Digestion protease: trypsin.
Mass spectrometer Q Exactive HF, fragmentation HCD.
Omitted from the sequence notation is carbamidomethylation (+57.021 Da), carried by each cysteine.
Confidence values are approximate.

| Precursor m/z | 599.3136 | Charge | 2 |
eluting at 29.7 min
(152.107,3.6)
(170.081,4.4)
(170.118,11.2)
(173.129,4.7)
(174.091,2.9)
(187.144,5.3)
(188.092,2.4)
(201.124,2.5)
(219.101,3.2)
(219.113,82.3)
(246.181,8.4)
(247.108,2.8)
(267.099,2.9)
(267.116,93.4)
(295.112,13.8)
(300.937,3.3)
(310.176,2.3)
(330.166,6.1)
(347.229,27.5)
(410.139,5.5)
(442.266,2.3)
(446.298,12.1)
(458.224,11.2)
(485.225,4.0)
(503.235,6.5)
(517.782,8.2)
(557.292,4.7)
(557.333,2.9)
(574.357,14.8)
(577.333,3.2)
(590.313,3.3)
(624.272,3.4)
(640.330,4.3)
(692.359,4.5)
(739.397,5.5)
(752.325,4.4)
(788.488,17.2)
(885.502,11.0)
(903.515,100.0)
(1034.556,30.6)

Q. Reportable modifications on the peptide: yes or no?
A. Yes, the peptide is modified: hydroxyisobutyrylation on K4.

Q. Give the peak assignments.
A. 246.181 y2 +VK, 347.229 y3 +T, 446.298 y4 +V, 574.357 y5 +Q, 788.488 y6 +K[hydroxyisobutyryl], 903.515 y7 +D, 1034.556 y8 +M, 517.782 y8^2, 295.112 b2 +YM, 410.139 b3 +D, 624.272 b4 +K[hydroxyisobutyryl], 752.325 b5 +Q, 557.333 y5-NH3, 885.502 y7-H2O, 267.116 a2, 590.313 parent-H2O^2, 173.129 internal VT-CO, 201.124 internal VT, 330.166 internal DK[hydroxyisobutyryl], 442.266 internal K[hydroxyisobutyryl]QV, 458.224 internal DK[hydroxyisobutyryl]Q, 557.292 internal DK[hydroxyisobutyryl]QV

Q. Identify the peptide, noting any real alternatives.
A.
1. YMDK[hydroxyisobutyryl]QVTVK [strong]

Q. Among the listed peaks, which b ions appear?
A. b2, b3, b4 and b5.

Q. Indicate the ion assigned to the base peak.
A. It is y7 at m/z 903.515: the last 7 residues (DKQVTVK), charge 1+.